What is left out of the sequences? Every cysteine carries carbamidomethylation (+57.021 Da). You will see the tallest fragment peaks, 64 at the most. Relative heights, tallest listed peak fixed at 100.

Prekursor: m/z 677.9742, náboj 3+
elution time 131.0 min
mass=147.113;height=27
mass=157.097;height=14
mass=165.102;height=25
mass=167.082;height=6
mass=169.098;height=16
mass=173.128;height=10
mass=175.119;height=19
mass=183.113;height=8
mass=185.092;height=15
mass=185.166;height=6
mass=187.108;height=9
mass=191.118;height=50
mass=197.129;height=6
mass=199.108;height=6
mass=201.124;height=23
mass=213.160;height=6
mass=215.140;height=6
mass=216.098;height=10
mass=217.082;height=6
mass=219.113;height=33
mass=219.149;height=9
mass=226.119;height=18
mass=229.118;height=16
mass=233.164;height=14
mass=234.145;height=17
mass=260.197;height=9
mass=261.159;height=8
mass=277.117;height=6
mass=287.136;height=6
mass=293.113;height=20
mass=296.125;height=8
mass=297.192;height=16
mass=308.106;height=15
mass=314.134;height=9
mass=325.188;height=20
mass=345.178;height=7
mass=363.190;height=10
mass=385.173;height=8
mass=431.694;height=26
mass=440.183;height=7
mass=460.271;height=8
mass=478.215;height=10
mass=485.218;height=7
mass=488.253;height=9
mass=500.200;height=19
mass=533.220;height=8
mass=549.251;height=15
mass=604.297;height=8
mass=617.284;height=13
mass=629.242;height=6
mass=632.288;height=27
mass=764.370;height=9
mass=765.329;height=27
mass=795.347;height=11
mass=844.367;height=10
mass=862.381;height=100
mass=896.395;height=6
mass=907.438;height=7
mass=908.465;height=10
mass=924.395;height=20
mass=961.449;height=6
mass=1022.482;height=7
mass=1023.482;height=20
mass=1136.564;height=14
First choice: FCPAGVYEFVPSEADESK
Probability correct: 99%
Molecular formula: C91H130N20O31S
Theoretical neutral mass: 2030.8932 Da
Backbone bonds with an ion: 13 of 17
Protein: Electron transfer flavoprotein-ubiquinone oxidoreductase, mitochondrial (let-721, Q11190)
Order not shown by the fragments: F1-C2, P3-G5, S12-E13
Interpreted peaks:
ion	m/z
y1	147.113
y2	234.145
y3	363.190
y4	478.215
y5	549.251
y7	765.329
y8	862.381
y8(2+)	431.694
y9	961.449
b2	308.106
b5	533.220
b6	632.288
b7	795.347
b8	924.395
y3-H2O	345.178
y8-H2O	844.367
a8	896.395
int(PAG)	226.119
int(PSE-H2O)	296.125
int(PSE)	314.134
int(PAGV)	325.188
int(PSEA)	385.173
int(YEF)	440.183
int(PAGVY)	488.253
int(PSEAD)	500.200
int(PSEADE)	629.242

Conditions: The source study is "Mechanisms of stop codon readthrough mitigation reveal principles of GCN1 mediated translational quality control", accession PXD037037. Species listed for the study: Caenorhabditis elegans and Homo sapiens. Proteins were subjected to digestion with trypsin. Setup: Q Exactive HF, HCD.